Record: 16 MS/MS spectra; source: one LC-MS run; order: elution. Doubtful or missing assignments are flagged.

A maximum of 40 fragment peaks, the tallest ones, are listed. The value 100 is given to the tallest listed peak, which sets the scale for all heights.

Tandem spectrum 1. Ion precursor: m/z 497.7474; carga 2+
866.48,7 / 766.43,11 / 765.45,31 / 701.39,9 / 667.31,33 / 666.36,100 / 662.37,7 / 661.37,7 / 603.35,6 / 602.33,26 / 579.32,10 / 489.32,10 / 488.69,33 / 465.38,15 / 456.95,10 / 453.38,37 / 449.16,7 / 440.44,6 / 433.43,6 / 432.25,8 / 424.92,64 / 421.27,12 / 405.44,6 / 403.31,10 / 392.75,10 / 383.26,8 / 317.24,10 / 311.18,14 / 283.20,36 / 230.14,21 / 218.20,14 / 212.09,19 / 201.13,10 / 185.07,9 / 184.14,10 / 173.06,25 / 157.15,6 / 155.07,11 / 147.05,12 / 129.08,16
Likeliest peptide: AGTVSM[Oxidation]DVAK, 0.99
Bonds covered: 8 of 9
Protein match: Large ribosomal subunit protein uL1 (rplA, B8I5M9)
Location: 142-151
Taxon: Ruminiclostridium cellulolyticum
Measured neutral mass: 993.480 Da
Assigned peaks:
147.05,y1
218.20,y2
317.24,y3
432.25,y4
579.32,y5
666.36,y6
765.45,y7
383.26,y7++
866.48,y8
129.08,b2
230.14,b3
201.13,y2-NH3
424.92,y8-H2O++
453.38,y9-H2O++
212.09,b3-H2O
311.18,b4-H2O
661.37,b7-NH3
488.69,precursor-H2O++
667.31,y6 iso1
766.43,y7 iso1

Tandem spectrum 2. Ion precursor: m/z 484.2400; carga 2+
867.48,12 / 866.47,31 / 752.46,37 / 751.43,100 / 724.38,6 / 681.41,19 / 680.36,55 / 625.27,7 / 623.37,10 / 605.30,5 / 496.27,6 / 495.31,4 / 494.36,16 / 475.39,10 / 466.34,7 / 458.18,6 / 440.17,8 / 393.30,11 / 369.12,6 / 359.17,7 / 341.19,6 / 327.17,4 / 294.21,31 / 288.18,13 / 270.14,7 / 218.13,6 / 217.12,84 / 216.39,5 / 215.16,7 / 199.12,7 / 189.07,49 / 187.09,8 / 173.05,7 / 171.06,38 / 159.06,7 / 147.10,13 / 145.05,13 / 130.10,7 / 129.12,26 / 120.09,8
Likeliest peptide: SEGAEISFK, 0.75; alternatively SEAGEISFK, 0.25
Measured neutral mass: 966.465 Da
Assigned peaks for the leading candidate:
147.10,y1
294.21,y2
494.36,y4
623.37,y5
751.43,y7
217.12,b2
129.12,y1-H2O
605.30,y5-H2O
199.12,b2-H2O
327.17,b4-H2O
189.07,a2
475.39,precursor-H2O++
120.09,Imm-F
495.31,y4 iso1
752.46,y7 iso1

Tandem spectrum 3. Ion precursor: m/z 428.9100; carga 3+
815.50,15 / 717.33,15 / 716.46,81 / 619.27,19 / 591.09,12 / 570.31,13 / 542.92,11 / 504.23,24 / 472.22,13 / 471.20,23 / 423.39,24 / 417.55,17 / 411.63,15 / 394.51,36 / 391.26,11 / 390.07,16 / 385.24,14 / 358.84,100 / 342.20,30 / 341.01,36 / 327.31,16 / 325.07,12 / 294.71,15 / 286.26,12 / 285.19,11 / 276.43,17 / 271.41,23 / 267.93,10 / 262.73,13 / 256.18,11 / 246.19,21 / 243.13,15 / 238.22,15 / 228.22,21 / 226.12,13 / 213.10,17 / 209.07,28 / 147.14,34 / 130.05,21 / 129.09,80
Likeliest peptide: NKVKVPDEEVK, 0.99
Bonds covered: 7 of 10
Protein match: peptidylprolyl isomerase (Ccel_3089, B8I055)
Location: 178-188
Taxon: Ruminiclostridium cellulolyticum
Measured neutral mass: 1283.708 Da
Assigned peaks:
147.14,y1
246.19,y2
504.23,y4
619.27,y5
716.46,y6
358.84,y6++
815.50,y7
243.13,b2
285.19,b5++
129.09,y1-H2O
226.12,b2-NH3
717.33,y6 iso1

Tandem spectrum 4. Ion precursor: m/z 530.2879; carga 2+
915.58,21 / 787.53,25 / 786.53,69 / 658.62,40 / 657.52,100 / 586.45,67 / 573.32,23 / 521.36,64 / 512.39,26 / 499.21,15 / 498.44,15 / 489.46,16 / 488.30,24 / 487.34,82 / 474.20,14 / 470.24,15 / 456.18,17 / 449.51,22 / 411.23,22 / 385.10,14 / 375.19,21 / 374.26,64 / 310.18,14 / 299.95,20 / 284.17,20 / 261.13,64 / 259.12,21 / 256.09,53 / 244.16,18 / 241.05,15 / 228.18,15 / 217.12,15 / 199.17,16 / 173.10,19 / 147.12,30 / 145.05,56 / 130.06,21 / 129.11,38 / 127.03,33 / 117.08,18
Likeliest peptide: GSEEAVILNK, 0.99
Bonds covered: 8 of 9
Protein match: Acetate kinase (ackA, B8I447)
Location: 46-55
Taxon: Ruminiclostridium cellulolyticum
Measured neutral mass: 1058.561 Da
Assigned peaks:
147.12,y1
261.13,y2
374.26,y3
487.34,y4
586.45,y5
657.52,y6
786.53,y7
915.58,y8
145.05,b2
474.20,b5
573.32,b6
129.11,y1-H2O
244.16,y2-NH3
470.24,y4-NH3
127.03,b2-H2O
256.09,b3-H2O
385.10,b4-H2O
456.18,b5-H2O
117.08,a2
521.36,precursor-H2O++
488.30,y4 iso1
658.62,y6 iso1
787.53,y7 iso1

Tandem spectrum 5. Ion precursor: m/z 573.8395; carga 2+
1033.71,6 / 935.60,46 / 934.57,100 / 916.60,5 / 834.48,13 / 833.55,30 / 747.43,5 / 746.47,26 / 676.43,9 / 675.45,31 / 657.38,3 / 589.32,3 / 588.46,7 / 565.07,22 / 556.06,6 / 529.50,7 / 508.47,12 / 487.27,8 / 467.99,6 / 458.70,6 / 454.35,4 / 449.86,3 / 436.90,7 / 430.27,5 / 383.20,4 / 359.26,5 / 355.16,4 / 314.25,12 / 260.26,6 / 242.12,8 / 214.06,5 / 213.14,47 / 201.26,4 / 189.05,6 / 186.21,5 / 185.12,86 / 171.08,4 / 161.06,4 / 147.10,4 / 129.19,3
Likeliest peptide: LVTSASTGAVLK, 0.99
Bonds covered: 11 of 11
Protein match: Dihydroxy-acid dehydratase (ilvD, B8I5A9)
Location: 541-552
Taxon: Ruminiclostridium cellulolyticum
Measured neutral mass: 1145.664 Da
Assigned peaks:
147.10,y1
260.26,y2
359.26,y3
430.27,y4
487.27,y5
588.46,y6
675.45,y7
746.47,y8
833.55,y9
934.57,y10
467.99,y10++
1033.71,y11
213.14,b2
314.25,b3
129.19,y1-H2O
657.38,y7-H2O
916.60,y10-H2O
508.47,y11-H2O++
383.20,b4-H2O
454.35,b5-H2O
185.12,a2
565.07,precursor-H2O++
589.32,y6 iso1
676.43,y7 iso1
747.43,y8 iso1
834.48,y9 iso1
935.60,y10 iso1

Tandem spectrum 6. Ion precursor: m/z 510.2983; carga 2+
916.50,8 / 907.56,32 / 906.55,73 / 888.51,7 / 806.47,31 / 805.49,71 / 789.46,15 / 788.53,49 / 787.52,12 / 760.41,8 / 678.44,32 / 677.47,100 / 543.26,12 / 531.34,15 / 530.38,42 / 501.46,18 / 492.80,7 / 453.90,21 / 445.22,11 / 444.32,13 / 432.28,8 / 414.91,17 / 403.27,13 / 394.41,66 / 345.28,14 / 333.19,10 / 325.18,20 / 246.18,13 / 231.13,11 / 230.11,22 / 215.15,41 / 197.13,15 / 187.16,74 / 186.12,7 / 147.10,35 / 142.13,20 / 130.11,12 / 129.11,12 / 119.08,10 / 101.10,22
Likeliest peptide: ITQFGQVVK, 0.99
Bonds covered: 7 of 8
Protein match: Butirosin biosynthesis protein H N-terminal domain-containing protein (Ccel_3254, B8I0Y7)
Location: 208-216
Taxon: Ruminiclostridium cellulolyticum
Measured neutral mass: 1018.582 Da
Assigned peaks:
147.10,y1
246.18,y2
345.28,y3
530.38,y5
677.47,y6
805.49,y7
403.27,y7++
906.55,y8
453.90,y8++
215.15,b2
129.11,y1-H2O
130.11,y1-NH3
888.51,y8-H2O
197.13,b2-H2O
325.18,b3-H2O
187.16,a2
501.46,precursor-H2O++
531.34,y5 iso1
678.44,y6 iso1
806.47,y7 iso1
907.56,y8 iso1

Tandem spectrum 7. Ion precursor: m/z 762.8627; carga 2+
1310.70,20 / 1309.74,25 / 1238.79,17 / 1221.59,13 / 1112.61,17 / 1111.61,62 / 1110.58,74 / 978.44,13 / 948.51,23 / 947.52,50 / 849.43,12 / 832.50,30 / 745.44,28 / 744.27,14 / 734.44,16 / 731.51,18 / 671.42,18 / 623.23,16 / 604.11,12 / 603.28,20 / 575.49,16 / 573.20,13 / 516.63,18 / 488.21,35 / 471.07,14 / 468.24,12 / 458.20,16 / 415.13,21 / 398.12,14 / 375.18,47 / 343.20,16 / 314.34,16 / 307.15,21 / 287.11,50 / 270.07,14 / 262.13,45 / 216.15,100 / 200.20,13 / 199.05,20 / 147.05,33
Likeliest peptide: TNAQYDTQDIIDK, 0.99
Bonds covered: 11 of 12
Protein match: Cell envelope-related transcriptional attenuator (Ccel_1717, B8I2S5)
Location: 325-337
Taxon: Ruminiclostridium cellulolyticum
Measured neutral mass: 1523.711 Da
Assigned peaks:
147.05,y1
262.13,y2
375.18,y3
488.21,y4
603.28,y5
731.51,y6
832.50,y7
947.52,y8
1110.58,y9
1238.79,y10
1309.74,y11
216.15,b2
287.11,b3
415.13,b4
1221.59,y10-NH3
199.05,b2-NH3
270.07,b3-NH3
398.12,b4-NH3
948.51,y8 iso1
1111.61,y9 iso1
1310.70,y11 iso1

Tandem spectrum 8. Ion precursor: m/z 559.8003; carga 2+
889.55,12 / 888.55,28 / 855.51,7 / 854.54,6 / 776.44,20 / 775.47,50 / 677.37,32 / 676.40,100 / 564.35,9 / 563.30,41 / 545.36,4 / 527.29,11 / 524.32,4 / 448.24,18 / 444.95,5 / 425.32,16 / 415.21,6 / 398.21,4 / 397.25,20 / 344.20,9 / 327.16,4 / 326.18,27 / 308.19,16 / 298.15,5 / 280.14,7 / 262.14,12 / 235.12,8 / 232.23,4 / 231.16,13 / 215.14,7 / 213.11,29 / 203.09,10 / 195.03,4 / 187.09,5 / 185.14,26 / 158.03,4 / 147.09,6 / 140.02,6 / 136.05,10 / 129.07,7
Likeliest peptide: ETLVLDSVDK, 0.99
Bonds covered: 7 of 9
Protein match: RNA-binding protein (Ccel_1186, B8I043)
Location: 15-24
Taxon: Ruminiclostridium cellulolyticum
Measured neutral mass: 1117.586 Da
Assigned peaks:
147.09,y1
262.14,y2
448.24,y4
563.30,y5
676.40,y6
775.47,y7
888.55,y8
444.95,y8++
231.16,b2
344.20,b3
129.07,y1-H2O
545.36,y5-H2O
213.11,b2-H2O
326.18,b3-H2O
425.32,b4-H2O
203.09,a2
415.21,a4
564.35,y5 iso1
677.37,y6 iso1
776.44,y7 iso1
889.55,y8 iso1

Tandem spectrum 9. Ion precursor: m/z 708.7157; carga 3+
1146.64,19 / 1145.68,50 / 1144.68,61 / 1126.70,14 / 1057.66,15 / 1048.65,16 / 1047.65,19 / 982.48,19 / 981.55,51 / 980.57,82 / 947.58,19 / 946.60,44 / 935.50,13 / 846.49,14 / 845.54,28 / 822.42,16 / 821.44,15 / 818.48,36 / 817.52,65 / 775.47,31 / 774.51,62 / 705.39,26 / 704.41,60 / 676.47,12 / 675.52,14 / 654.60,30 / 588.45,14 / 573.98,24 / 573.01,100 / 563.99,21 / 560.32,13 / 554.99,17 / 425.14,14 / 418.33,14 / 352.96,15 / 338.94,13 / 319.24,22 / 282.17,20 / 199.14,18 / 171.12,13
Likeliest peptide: GTFKGNVLYPTTAGEAVVTAK, 0.99
Bonds covered: 10 of 20
Protein match: Ig-like, group 2 (Ccel_3406, B8I1Q9)
Location: 444-464
Taxon: Ruminiclostridium cellulolyticum
Measured neutral mass: 2123.125 Da
Assigned peaks:
319.24,y3
418.33,y4
588.45,y6
774.51,y8
845.54,y9
946.60,y10
1047.65,y11
1144.68,y12
573.01,y12++
654.60,y13++
352.96,b7++
980.57,b9
1126.70,y12-H2O
563.99,y12-H2O++
704.41,b7 or b14++
817.52,b8 or y16++
775.47,y8 iso1
846.49,y9 iso1
947.58,y10 iso1
981.55,b9 iso1
1048.65,y11 iso1
1145.68,y12 iso1

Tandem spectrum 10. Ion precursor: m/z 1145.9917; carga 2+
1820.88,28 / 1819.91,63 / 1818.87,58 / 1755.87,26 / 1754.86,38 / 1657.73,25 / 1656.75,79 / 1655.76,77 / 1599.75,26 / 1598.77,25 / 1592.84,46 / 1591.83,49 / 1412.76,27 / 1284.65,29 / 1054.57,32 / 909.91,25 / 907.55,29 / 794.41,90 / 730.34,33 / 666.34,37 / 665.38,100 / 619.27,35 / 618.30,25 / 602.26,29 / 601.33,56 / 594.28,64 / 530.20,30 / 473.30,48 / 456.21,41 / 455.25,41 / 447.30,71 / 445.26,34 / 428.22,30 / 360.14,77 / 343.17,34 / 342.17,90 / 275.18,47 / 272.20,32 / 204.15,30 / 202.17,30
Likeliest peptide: SNTGIYGGEQDDFLEAM[Oxidation]GDAGK, 0.99
Bonds covered: 14 of 21
Protein match: DUF362 domain-containing protein (Ccel_0906, B8I8P5)
Location: 224-245
Taxon: Ruminiclostridium cellulolyticum
Measured neutral mass: 2289.969 Da
Assigned peaks:
204.15,y2
447.30,y5
594.28,y6
665.38,y7
794.41,y8
907.55,y9
1054.57,y10
1284.65,y12
1412.76,y13
1598.77,y15
1655.76,y16
1818.87,y17
909.91,y17++
202.17,b2
360.14,b4
473.30,b5
342.17,b4-H2O
455.25,b5-H2O
456.21,b5-NH3
618.30,b6-H2O
619.27,b6-NH3
445.26,a5
275.18,a3 or y3
666.34,y7 iso1
1599.75,y15 iso1
1656.75,y16 iso1
1819.91,y17 iso1

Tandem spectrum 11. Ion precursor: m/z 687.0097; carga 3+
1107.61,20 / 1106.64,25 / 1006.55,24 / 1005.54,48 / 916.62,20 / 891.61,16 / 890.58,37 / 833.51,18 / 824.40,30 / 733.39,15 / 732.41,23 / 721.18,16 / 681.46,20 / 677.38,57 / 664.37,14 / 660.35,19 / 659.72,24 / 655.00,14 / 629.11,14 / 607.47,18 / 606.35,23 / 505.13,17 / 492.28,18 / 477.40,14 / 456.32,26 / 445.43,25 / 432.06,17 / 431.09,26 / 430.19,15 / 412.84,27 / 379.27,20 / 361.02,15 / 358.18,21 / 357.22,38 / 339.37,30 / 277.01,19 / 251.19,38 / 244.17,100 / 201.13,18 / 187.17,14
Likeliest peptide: LHQLNAM[Oxidation]ETDGTFEVLPK, 0.99
Bonds covered: 14 of 17
Protein match: Small ribosomal subunit protein uS2 (rpsB, B8I6D2)
Location: 114-131
Taxon: Ruminiclostridium cellulolyticum
Measured neutral mass: 2058.007 Da
Assigned peaks:
244.17,y2
357.22,y3
456.32,y4
732.41,y6
833.51,y7
890.58,y8
1005.54,y9
1106.64,y10
251.19,b2
379.27,b3
492.28,b4
606.35,b5
677.38,b6
339.37,b6++
824.40,b7
412.84,b7++
477.40,b8++
664.37,b12++
660.35,b6-NH3
891.61,y8 iso1
1006.55,y9 iso1
1107.61,y10 iso1

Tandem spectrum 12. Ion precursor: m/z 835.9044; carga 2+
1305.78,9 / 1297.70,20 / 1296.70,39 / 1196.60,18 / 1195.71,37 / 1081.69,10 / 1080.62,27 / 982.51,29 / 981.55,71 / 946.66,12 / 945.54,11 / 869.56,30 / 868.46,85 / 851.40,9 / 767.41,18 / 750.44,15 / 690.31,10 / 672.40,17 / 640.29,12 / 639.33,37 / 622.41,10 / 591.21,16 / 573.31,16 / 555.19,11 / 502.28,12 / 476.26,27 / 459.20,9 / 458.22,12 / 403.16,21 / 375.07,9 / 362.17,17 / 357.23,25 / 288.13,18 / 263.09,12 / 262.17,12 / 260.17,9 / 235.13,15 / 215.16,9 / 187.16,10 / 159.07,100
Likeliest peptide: STWTDVITQYNGTGK, 0.99
Bonds covered: 8 of 14
Protein match: cellulase (Ccel_0379, B8I5U7)
Location: 418-432
Taxon: Ruminiclostridium cellulolyticum
Measured neutral mass: 1669.794 Da
Assigned peaks:
362.17,y4
639.33,y6
767.41,y7
868.46,y8
981.55,y9
1080.62,y10
1195.71,y11
1296.70,y12
375.07,b3
591.21,b5
690.31,b6
187.16,y2-NH3
288.13,y3-NH3
622.41,y6-NH3
750.44,y7-NH3
851.40,y8-NH3
357.23,b3-H2O
458.22,b4-H2O
573.31,b5-H2O
672.40,b6-H2O
476.26,b4 or y5
159.07,Imm-W
640.29,y6 iso1
869.56,y8 iso1
982.51,y9 iso1
1081.69,y10 iso1
1196.60,y11 iso1
1297.70,y12 iso1

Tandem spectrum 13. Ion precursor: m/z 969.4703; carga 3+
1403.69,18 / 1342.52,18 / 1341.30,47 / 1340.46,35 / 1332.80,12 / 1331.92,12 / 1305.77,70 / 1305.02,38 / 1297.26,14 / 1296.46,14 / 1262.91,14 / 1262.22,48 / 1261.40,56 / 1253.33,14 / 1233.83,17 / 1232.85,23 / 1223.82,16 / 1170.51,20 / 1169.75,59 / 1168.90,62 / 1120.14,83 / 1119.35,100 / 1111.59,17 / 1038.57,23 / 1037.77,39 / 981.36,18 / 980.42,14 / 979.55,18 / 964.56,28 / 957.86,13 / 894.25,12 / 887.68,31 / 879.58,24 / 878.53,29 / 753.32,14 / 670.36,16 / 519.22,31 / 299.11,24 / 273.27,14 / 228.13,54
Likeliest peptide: INASGQVYNADYLFENKTPYVGNNSK, 0.99
Bonds covered: 12 of 25
Protein match: DUF4825 domain-containing protein (Ccel_0433, B8I5Z9)
Location: 45-70
Taxon: Ruminiclostridium cellulolyticum
Measured neutral mass: 2905.389 Da
Assigned peaks:
519.22,y5
878.53,y8
979.55,y9
887.68,y15++
1037.77,y18++
1119.35,y19++
1168.90,y20++
1232.85,y21++
1261.40,y22++
1305.02,y23++
1340.46,y24++
228.13,b2
299.11,b3
670.36,b7
1296.46,b12
964.56,b17++
1297.26,b12 iso1

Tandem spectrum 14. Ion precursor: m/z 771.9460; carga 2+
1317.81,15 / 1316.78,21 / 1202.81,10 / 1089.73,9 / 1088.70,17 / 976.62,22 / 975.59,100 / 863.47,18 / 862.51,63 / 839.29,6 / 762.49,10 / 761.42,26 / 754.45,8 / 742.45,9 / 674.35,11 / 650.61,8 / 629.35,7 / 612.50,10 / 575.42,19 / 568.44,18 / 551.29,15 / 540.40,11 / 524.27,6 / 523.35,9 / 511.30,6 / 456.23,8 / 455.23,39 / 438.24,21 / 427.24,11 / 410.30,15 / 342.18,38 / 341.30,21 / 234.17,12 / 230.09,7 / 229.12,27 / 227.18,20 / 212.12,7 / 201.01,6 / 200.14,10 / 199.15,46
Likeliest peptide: IINNILTSVNNISK, 0.99
Bonds covered: 9 of 13
Protein match: Methyl-accepting chemotaxis sensory transducer (Ccel_2886, B8I880)
Location: 313-326
Taxon: Ruminiclostridium cellulolyticum
Measured neutral mass: 1541.877 Da
Assigned peaks:
234.17,y2
575.42,y5
674.35,y6
761.42,y7
862.51,y8
975.59,y9
1088.70,y10
1202.81,y11
1316.78,y12
227.18,b2
341.30,b3
455.23,b4
568.44,b5
438.24,b4-NH3
551.29,b5-NH3
199.15,a2
427.24,a4
540.40,a5
456.23,b4 iso1
762.49,y7 iso1
863.47,y8 iso1
976.62,y9 iso1
1089.73,y10 iso1
1317.81,y12 iso1

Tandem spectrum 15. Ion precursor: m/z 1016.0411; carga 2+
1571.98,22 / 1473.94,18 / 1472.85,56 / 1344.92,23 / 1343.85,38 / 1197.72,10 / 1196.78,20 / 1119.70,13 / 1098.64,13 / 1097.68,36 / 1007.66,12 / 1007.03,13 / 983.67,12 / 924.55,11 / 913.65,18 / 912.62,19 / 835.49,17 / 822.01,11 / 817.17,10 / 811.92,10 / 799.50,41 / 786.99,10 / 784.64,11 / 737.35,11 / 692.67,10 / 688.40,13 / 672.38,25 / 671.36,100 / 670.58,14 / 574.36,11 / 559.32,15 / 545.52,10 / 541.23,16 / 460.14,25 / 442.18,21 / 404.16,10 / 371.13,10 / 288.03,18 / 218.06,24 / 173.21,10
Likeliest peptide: TASEAVEFVNALKPAVADAK, 0.99
Bonds covered: 14 of 19
Protein match: Multifunctional fusion protein (tpiA, B8I4U5)
Location: 413-432
Taxon: Ruminiclostridium cellulolyticum
Measured neutral mass: 2030.068 Da
Assigned peaks:
218.06,y2
404.16,y4
574.36,y6
671.36,y7
799.50,y8
912.62,y9
983.67,y10
1097.68,y11
1196.78,y12
1343.85,y13
1472.85,y14
1571.98,y15
822.01,y16++
173.21,b2
460.14,b5
559.32,b6
688.40,b7
835.49,b8
1119.70,b11
371.13,b4-H2O
442.18,b5-H2O
541.23,b6-H2O
1007.03,precursor-H2O++
672.38,y7 iso1
1098.64,y11 iso1
1197.72,y12 iso1
1344.92,y13 iso1
1473.94,y14 iso1

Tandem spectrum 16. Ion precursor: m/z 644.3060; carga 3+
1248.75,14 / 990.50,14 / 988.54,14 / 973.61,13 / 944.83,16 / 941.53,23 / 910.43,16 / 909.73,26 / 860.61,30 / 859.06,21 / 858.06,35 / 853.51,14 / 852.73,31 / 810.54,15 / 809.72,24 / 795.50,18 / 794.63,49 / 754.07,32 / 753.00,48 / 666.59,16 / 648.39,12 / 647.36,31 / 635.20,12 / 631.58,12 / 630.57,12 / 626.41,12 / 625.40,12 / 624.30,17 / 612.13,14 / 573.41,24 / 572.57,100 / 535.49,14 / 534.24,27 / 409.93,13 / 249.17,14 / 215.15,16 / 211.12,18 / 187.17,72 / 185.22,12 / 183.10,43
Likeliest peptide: TM[Oxidation]VPDSAGSQFFIMVER, 0.90
Bonds covered: 4 of 16
Protein match: Peptidyl-prolyl cis-trans isomerase (Ccel_1402, B8I1F8)
Location: 98-114
Taxon: Ruminiclostridium cellulolyticum
Measured neutral mass: 1929.896 Da
Assigned peaks:
534.24,y4
794.63,y6
941.53,y7
249.17,b2
990.50,b10
647.36,y5 or b6
795.50,y6 iso1

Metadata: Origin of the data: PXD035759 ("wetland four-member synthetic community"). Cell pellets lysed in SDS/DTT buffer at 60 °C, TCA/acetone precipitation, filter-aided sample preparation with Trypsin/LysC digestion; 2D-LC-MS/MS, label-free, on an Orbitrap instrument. Experimental condition: organism: Ruminiclostridium cellulolyticum + Desulfovibrio vulgaris + Methanospirillum hungatei + Methanosaeta concilii; strain: H10 + Hildenborough + JF-1 + GP6; material: cells (quad-culture cell pellet); medium: modified VM medium with 10 g/L cellulose. Enzyme used for proteolysis: trypsin. Tandem mass spectra were obtained on LTQ Orbitrap Elite by means of HCD fragmentation. Fragment tolerance: 0.5 m/z.